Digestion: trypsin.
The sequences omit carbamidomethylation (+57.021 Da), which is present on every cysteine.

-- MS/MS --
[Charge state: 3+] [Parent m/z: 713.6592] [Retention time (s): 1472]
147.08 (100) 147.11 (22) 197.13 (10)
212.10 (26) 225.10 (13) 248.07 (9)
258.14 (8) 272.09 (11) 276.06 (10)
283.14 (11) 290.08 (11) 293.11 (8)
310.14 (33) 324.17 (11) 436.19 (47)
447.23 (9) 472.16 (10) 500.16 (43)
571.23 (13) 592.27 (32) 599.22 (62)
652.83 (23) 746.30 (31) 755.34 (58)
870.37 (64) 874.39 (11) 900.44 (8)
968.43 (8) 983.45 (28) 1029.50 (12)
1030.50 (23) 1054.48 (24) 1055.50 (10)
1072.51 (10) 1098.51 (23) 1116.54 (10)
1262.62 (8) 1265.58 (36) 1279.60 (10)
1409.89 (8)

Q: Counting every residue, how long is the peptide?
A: A total of 18 residues.

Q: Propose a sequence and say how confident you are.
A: DCSHVFKPNALDYGVCEK - 0.99

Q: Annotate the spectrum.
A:
- y1 +K, 147.11
- y3 +CE, 436.19
- y5 +GV, 592.27
- y6 +Y, 755.34
- y7 +D, 870.37
- y8 +L, 983.45
- y9 +A, 1054.48
- y11 +PN, 1265.58
- b2 +DC, 276.06
- b4 +SH, 500.16
- b5 +V, 599.22
- b6 +F, 746.30
- b7 +K, 874.39
- y2-H2O, 258.14
- a2, 248.07
- a4, 472.16
- a5, 571.23
- internal-PN, 212.10
- internal-SH, 225.10
- internal-PNA, 283.14
- internal-CE, 290.08
- internal-SHV, 324.17

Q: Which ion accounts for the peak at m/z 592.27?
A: The peak at m/z 592.27 is y5: the last 5 residues (GVCEK), charge 1+.

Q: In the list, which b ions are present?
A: b2, b4, b5, b6 and b7.